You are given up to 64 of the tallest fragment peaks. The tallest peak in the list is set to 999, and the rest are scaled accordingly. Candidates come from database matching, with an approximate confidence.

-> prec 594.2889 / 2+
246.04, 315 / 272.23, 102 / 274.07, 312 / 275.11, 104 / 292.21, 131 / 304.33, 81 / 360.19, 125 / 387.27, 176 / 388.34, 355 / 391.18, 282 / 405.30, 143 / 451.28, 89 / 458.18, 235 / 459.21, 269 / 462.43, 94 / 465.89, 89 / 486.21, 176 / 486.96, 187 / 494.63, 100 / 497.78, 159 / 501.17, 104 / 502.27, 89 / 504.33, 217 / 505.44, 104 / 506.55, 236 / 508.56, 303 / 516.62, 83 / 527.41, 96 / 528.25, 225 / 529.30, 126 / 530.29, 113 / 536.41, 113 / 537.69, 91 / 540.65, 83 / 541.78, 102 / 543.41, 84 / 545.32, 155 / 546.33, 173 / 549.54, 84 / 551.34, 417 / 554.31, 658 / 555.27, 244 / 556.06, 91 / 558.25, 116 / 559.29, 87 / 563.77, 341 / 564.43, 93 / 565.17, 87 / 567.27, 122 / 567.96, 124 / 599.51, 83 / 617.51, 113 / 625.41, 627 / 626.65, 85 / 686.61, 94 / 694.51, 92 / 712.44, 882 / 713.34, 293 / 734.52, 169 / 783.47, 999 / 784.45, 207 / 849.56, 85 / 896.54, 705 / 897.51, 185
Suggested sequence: QYIASAYSER 99%
PTMs: none | Precursor error: +1.2 ppm | Share of listed intensity explained: 48% | Bond coverage: 7 of 9 | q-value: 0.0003 | Order not shown by the fragments: Q1-Y2, E9-R10
Assigned peaks: 783.47 -> y7; 712.44 -> y6; 896.54 -> y8; 554.31 -> y4; 625.41 -> y5; 388.34 -> b3-17; 713.34 -> y6+i; 391.18 -> y3; 555.27 -> y4+i; 784.45 -> y7+i; 897.51 -> y8+i; 387.27 -> b3-18; 546.33 -> b5-17; 545.32 -> b5-18; 405.30 -> b3; 292.21 -> b2; 304.33 -> y2

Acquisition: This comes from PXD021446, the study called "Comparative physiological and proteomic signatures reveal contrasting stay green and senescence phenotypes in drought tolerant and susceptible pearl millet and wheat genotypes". The study covers Triticum aestivum and [Pennisetum] glaucum subsp. monodii. The sample: extract: total protein, SDS-PAGE pre-fractionated, in-gel tryptic digest. Proteolysis: trypsin. Recorded with CID fragmentation (instrument: LTQ Orbitrap Elite). The fragment scans are low resolution (about ±0.5 m/z).